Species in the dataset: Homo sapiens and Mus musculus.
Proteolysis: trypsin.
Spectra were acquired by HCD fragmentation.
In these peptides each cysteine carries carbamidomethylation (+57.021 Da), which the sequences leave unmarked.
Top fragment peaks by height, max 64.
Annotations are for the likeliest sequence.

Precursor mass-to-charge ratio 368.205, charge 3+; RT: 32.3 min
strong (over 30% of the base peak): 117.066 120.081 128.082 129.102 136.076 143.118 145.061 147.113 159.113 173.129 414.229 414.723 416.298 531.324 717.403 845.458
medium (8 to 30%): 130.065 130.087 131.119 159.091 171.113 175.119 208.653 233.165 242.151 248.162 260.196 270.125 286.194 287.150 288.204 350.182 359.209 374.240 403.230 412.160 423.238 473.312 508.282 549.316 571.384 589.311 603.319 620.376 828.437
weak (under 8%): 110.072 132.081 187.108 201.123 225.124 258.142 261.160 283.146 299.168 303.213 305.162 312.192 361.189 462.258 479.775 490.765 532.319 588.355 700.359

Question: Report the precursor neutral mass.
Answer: 1101.593 Da, i.e. (m/z − 1.00728) × 3.

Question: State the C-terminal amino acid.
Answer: Lysine, K.

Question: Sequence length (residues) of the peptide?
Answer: Residue count: 9.

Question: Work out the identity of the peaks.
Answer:
| m/z | ion |
|---|---|
| 147.113 | y1 +K |
| 303.213 | y2 +R |
| 416.298 | y3 +L |
| 208.653 | y3^2 |
| 531.324 | y4 +D |
| 717.403 | y5 +W |
| 359.209 | y5^2 |
| 845.458 | y6 +Q |
| 423.238 | y6^2 |
| 479.775 | y7^2 +I |
| 508.282 | y8^2 +G |
| 145.061 | b2 +SG |
| 258.142 | b3 +I |
| 129.102 | y1-H2O |
| 130.087 | y1-NH3 |
| 828.437 | y6-NH3 |
| 414.229 | y6-H2O^2 |
| 414.723 | y6-NH3^2 |
| 117.066 | a2 |
| 143.118 | int(GI-CO) |
| 171.113 | int(GI) |
| 242.151 | int(IQ) |
| 299.168 | int(GIQ) |
| 159.091 | W immonium |

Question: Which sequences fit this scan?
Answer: SGIQWDLRK
Estimated confidence: confident, 99%

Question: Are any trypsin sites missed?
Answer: Uncut after R8; total 1.

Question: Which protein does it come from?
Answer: NADH dehydrogenase [ubiquinone] iron-sulfur protein 2, mitochondrial (NDUFS2, O75306, Homo sapiens), residues 296 to 304 (other genes whose proteins hold it: 1).

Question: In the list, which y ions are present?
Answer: y1, y2, y3, y4, y5, y6, y7 and y8.